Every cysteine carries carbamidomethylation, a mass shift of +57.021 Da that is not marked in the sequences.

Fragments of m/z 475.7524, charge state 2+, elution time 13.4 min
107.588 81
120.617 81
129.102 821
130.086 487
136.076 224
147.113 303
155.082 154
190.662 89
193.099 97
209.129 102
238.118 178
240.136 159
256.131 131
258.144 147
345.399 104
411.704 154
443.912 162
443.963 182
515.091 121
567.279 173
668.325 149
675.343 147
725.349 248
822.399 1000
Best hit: KPGTAGYEK, firm, 99%
Molecular formula: C42H67N11O14; Intensity explained: 80%; Neutral mass: 949.490 Da; Residues the ladder does not order: A5-Y7
Labelled peaks: 147.113 -> y1, 567.279 -> y5, 668.325 -> y6, 725.349 -> y7, 822.399 -> y8, 411.704 -> y8++, 675.343 -> b7, 129.102 -> y1-H2O, 130.086 -> y1-NH3, 258.144 -> y2-H2O, 209.129 -> b2-NH3, 155.082 -> int(PG), 238.118 -> int(PGT-H2O), 256.131 -> int(PGT), 136.076 -> Y immonium

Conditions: The proteins had been digested by trypsin. The instrument was Q Exactive.